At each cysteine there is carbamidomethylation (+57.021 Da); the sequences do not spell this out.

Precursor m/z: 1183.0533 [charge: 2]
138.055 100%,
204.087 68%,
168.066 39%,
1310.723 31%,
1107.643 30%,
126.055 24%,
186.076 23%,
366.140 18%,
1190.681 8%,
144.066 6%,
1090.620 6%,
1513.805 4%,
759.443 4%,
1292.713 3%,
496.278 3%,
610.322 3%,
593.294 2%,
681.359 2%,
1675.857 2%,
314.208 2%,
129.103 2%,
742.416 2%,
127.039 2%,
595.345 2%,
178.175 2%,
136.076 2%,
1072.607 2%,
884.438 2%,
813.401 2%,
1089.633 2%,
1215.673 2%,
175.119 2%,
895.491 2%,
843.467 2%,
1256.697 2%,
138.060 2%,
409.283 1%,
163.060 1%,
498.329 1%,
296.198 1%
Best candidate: VLTLAN(HexNAc3Hex4)FTTK
Est. probability: 90%
Elemental formula: C99H165N15O50
Intensity explained: 85%
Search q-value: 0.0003
From protein: Thy-1 membrane glycoprotein (Thy1, P01831)
Protein positions: 89-98
Observed mass: 2364.092 Da
Order taken from the database: V1-L2, T8-K10
What each peak is: 129.103 -> y(1)-18 | 138.055 -> HexNAc fragment | 144.066 -> HexNAc fragment | 168.066 -> HexNAc-2H2O | 186.076 -> HexNAc-H2O | 204.087 -> HexNAc | 296.198 -> b(3)-18 | 314.208 -> b(3) | 366.140 -> HexHexNAc | 409.283 -> b(4)-18 | 496.278 -> y(4) | 498.329 -> b(5) | 593.294 -> y(5)-17 | 595.345 -> b(6)-17 | 610.322 -> y(5) | 681.359 -> y(6) | 742.416 -> b(7)-17 | 759.443 -> b(7) | 843.467 -> b(8)-17 | 895.491 -> y(8) | 1107.643 -> Y0 | 1310.723 -> Y1 | 1513.805 -> Y2 | 1675.857 -> Y3

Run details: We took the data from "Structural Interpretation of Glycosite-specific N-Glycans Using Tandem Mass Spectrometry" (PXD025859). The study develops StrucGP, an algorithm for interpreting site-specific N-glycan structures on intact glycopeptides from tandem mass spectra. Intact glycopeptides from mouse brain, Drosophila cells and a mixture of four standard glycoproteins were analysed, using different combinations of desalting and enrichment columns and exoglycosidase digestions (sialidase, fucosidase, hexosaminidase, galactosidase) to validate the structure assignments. enzyme=trypsin. Acquisition: HCD on Orbitrap Fusion Lumos.